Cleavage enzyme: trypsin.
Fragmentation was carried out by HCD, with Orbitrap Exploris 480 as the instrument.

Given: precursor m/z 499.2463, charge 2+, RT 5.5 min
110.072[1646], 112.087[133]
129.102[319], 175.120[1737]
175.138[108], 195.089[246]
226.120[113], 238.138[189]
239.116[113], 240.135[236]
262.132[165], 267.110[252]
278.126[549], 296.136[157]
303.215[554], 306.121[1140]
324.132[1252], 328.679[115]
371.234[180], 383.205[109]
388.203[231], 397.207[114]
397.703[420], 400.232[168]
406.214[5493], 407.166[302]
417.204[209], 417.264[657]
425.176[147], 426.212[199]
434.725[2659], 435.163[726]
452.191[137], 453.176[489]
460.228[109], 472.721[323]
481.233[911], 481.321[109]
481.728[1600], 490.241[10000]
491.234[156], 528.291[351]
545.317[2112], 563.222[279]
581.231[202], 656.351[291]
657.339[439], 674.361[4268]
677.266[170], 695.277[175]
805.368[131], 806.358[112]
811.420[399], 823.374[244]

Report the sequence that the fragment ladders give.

The uncharged mass of the precursor at m/z 499.2463 (2+) is 996.478 Da.

For the y series, read from the C-terminus and start from water plus a proton (19.018):
y1 175.120: +156.102 = R
y2 303.215: +128.095 = K
y4 545.317: +242.102 = a mass that would fit N + Q
y5 674.361: +129.044 = E
y6 811.420: +137.059 = H
Taking the last y ion from MH+ leaves 186.07 = a mass that would fit W, or A + D, or E + G

The b ladder begins at 1.007 (a proton) and is read from the N-terminus:
b ion 324.132: +323.125 = a mass that would fit H + W
b ion 453.176: +129.044 = E
b ion 581.231: +128.055 = Q
b ion 695.277: +114.046 = N
b ion 823.374: +128.097 = K
What is left from the last b ion to MH+ less water: 156.10 = R

Together the steps give [186.07 Da]HEQNKR, with each open stretch written as its mass.

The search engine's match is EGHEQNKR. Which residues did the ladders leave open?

- EG: calculated 186.064, observed 186.07
Calculated mass 996.474 Da; observed 996.478 Da.

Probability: 99%
Fragment ions:
110.07	immonium H
112.09	immonium R-NH3
175.12	y1
195.09	internal GH
239.12	internal HE-CO
267.11	internal HE
296.14	a3
303.22	y2
306.12	b3-H2O
324.13	b3
328.68	y5-H2O 2+
397.21	y6-H2O 2+
397.70	y6-NH3 2+
400.23	y3-NH3
406.21	y6 2+
425.18	a4
426.21	y7-NH3 2+
434.73	y7 2+
435.16	b4-H2O
452.19	internal GHEQ
453.18	b4
490.24	precursor-H2O 2+
528.29	y4-NH3
545.32	y4
563.22	b5-H2O
581.23	b5
656.35	y5-H2O
657.34	y5-NH3
674.36	y5
677.27	b6-H2O
695.28	b6
805.37	b7-H2O
811.42	y6
823.37	b7